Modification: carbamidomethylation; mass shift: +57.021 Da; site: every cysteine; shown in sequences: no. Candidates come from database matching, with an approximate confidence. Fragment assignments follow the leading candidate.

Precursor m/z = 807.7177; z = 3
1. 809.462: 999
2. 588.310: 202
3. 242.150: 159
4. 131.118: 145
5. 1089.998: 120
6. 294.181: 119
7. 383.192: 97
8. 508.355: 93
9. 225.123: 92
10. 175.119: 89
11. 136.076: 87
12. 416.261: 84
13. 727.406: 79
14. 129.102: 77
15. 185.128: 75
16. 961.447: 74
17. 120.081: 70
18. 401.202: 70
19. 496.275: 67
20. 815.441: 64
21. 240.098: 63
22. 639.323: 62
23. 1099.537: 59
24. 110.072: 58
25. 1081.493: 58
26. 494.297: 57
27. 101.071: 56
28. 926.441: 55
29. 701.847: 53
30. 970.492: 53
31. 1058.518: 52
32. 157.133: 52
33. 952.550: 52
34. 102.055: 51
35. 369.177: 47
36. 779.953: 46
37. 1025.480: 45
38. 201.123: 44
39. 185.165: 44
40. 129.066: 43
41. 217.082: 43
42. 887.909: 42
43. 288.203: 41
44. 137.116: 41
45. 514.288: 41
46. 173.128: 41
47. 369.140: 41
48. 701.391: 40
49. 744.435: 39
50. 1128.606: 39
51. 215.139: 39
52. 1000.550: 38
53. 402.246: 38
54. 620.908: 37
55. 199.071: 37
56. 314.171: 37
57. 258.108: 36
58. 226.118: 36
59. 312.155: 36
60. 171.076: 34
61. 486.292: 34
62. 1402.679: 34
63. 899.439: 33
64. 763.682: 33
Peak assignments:
* 101.071 = immonium Q
* 102.055 = immonium E
* 120.081 = immonium F
* 175.119 = y1
* 225.123 = b2-NH3
* 242.150 = b2
* 288.203 = y2
* 416.261 = y3
* 588.310 = y5
* 701.391 = y6
* 701.847 = y12++
* 815.441 = y7
* 887.909 = y15++
* 961.447 = y16++
* 1025.480 = y17++
* 1058.518 = y9
* 1081.493 = y18-NH3++
* 1089.998 = y18++
* 1402.679 = y12
Best candidate: LQEQFDEQSKENENIGDQLR as its M+1 isotope
Posterior probability: 0.90
Also possible: none
Elemental formula: C100H158N30O40 | Theoretical neutral mass: 2419.1252 Da | Share of listed intensity explained: 30% | Backbone bonds with an ion: 12 of 19 | Taxon: Homo sapiens | Residues whose order the peaks leave open: L1-Q2, D6-Q8, S9-E11, N12-E13, G16-D17

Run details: Taxon: Homo sapiens. Conditions of this sample: strain: SH-SY5Y; material: cells; genotype: tetracycline-inducible TrkA expression, induced; treatment: NGF, unstimulated control (SILAC mix); method: Q Exactive, triple SILAC labelling; extract: whole proteome, fractionated; silac time points: 0, 24, 48 h; fraction: F1. Cleaved with trypsin. The fragments were produced by HCD.